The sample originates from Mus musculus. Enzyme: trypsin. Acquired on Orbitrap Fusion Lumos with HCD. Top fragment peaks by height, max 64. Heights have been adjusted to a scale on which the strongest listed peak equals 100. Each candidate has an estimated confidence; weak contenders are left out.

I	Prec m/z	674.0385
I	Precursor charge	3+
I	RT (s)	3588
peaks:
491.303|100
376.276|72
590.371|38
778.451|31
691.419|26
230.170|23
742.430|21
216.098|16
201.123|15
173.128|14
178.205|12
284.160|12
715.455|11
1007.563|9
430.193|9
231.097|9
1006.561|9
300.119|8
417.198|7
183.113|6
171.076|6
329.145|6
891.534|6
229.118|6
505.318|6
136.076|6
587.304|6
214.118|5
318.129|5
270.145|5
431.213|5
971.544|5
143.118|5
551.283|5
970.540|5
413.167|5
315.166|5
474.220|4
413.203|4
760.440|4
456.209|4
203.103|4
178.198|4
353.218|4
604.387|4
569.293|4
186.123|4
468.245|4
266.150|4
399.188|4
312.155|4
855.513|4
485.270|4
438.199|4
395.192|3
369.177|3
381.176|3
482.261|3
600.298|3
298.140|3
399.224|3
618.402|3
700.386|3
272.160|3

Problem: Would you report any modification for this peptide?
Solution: Yes. Reportable: a TMT 6/10/11-plex tag on K17.

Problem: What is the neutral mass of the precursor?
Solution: 2019.094 Da [(m/z − 1.00728) × 3].

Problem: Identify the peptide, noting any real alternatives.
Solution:
#1 ISTEVGITNVDLSTVDK(tmt) | firm, 99%

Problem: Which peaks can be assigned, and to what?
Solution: 376.276: y1; 491.303: y2; 590.371: y3; 691.419: y4; 778.451: y5; 891.534: y6; 1006.561: y7; 201.123: b2; 431.213: b4; 587.304: b6; 700.386: b7; 760.440: y5-H2O; 183.113: b2-H2O; 284.160: b3-H2O; 413.203: b4-H2O; 569.293: b6-H2O; 173.128: a2; 186.123: internal NV-CO; 203.103: internal TE-CO; 214.118: internal NV; 216.098: internal TN; 229.118: internal EV; 231.097: internal TE; 272.160: internal GIT; 300.119: internal STE-H2O; 315.166: internal TNV; 318.129: internal STE; 329.145: internal NVD; 399.224: internal EVGI; 417.198: internal STEV; 430.193: internal TNVD; 230.170: intact tag; 1007.563: y7 isotope

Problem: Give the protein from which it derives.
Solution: Dolichyl-diphosphooligosaccharide--protein glycosyltransferase subunit 2 (Rpn2, Q9DBG6), residues 369 to 385.